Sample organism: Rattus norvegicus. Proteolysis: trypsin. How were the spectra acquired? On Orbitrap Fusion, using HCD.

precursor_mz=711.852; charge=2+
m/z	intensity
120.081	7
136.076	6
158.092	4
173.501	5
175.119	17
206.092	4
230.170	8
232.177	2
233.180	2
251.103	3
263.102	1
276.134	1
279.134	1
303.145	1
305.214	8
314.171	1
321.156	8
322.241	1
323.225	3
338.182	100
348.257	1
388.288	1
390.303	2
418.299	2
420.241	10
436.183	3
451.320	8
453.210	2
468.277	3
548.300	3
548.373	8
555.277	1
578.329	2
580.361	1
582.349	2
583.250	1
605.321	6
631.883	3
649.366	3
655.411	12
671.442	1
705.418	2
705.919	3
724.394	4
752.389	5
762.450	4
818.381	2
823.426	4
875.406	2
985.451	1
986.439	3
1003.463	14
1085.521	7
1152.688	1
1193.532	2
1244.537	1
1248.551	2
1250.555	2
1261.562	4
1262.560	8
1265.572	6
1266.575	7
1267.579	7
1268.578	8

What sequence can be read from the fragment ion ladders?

From precursor m/z 711.852 and charge 2+, the neutral mass comes to 1421.689 Da.

Beginning at water plus a proton (19.018), read the y ions from the C-terminus:
y1 175.119: +156.101 = R
y2 338.182: +163.063 = Y
y3 453.210: +115.028 = D
y? 818.381: +365.171 = a gap that this step does not resolve
y? 875.406: +57.025 = G
y? 1003.463: +128.057 = Q
Interval from the last y ion to the full peptide (MH+): 419.23 = D with the terminal +304.21

b ions in order from the N-terminus, measured from a proton (1.007):
b1 420.241: +419.234 = D with the terminal +304.21
b2 548.300: +128.059 = Q
b3 605.321: +57.021 = G
b4 752.389: +147.068 = F
b5 823.426: +71.037 = A
b7 1085.521: +262.095 = a gap that fits D + F, or M + M (order open)
Mass difference, last b ion to MH+ minus H2O: 319.17 = a gap that fits R + Y (order open)

Between the cleavages of b 823.426 and y 453.210, by the precursor mass: 147.07 = F

We match the spectrum to [+304.2071]-DQGFAFDYR, calculated mass 1421.690 Da.

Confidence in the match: 99%
Peak assignments:
- 338.182: y2
- 175.119: y1
- 1003.463: y8
- 420.241: b1
- 321.156: y2-NH3
- 305.214: cleaved tag
- 120.081: Imm-F
- 1085.521: b7
- 136.076: Imm-Y
- 605.321: b3
- 752.389: b4
- 823.426: b5
- 724.394: a4
- 158.092: y1-NH3
- 986.439: y8-NH3
- 436.183: y3-NH3
- 548.300: b2
- 453.210: y3
- 818.381: y6
- 875.406: y7
- 276.134: GFA internal
- 985.451: y8-H2O
- 263.102: FD internal
- 583.250: y4-NH3